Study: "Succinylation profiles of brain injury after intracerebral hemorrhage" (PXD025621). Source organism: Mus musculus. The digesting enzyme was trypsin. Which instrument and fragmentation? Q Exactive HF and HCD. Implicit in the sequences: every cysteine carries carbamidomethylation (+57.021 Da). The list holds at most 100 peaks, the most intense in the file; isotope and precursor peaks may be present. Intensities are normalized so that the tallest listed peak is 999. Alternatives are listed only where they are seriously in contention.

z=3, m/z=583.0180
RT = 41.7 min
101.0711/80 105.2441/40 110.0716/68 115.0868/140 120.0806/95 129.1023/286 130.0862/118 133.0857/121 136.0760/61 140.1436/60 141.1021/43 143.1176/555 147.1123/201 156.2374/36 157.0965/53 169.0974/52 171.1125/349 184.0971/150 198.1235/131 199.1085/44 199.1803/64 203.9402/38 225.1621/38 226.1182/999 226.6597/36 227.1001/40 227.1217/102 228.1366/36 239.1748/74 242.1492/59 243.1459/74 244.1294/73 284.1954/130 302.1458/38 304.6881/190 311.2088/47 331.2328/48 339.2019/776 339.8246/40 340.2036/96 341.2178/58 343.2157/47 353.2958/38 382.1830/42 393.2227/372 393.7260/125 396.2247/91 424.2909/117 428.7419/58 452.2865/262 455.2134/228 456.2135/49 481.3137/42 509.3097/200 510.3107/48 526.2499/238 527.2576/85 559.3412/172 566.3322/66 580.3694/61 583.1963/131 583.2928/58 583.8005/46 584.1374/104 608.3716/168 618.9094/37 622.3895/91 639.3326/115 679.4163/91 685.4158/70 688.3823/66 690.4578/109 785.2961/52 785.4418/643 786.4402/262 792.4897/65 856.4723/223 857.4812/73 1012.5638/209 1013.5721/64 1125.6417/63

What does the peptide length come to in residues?
16 residues long.

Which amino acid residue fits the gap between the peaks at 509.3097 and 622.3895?
The distance between the peaks is 113.0798, which fits the residue mass of leucine or isoleucine (L/I), 113.0841.

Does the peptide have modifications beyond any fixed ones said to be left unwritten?
Yes, the peptide is modified: succinylation on K13.

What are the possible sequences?
GLIPQLIGVAPEK[Succinyl]AIK (probable) or GLLPQLLGVAPEK[Succinyl]AIK (outside chance)
Leucine and isoleucine cannot be told apart here.

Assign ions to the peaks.
Q immonium 101.0711 | y1-18 129.1023 | y1-17 130.0862 | a2 143.1176 | y1 147.1123 | b2 171.1125 | b3 284.1954 | y3 331.2328 | int(IPQ) 339.2019 | int(IPQ) isotope 340.2036 | int(IGVA) 341.2178 | y6^2 393.2227 | y6^2 isotope 393.7260 | y7^2 428.7419 | int(LIPQ) 452.2865 | int(PEK[Succinyl]) 455.2134 | int(PEK[Succinyl]) isotope 456.2135 | a5 481.3137 | b5 509.3097 | b5 isotope 510.3107 | int(APEK[Succinyl]) 526.2499 | int(APEK[Succinyl]) isotope 527.2576 | y4 559.3412 | int(PQLIGV) 608.3716 | b6 622.3895 | int(PEK[Succinyl]AI) 639.3326 | y5 688.3823 | y6 785.4418 | y6 isotope 786.4402 | b8 792.4897 | y7 856.4723 | y7 isotope 857.4812 | y9 1012.5638 | y9 isotope 1013.5721 | y10 1125.6417

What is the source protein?
Electrogenic aspartate/glutamate antiporter SLC25A12, mitochondrial (Slc25a12, Q8BH59), residues 391 to 406; number of other genes with the same peptide: 1.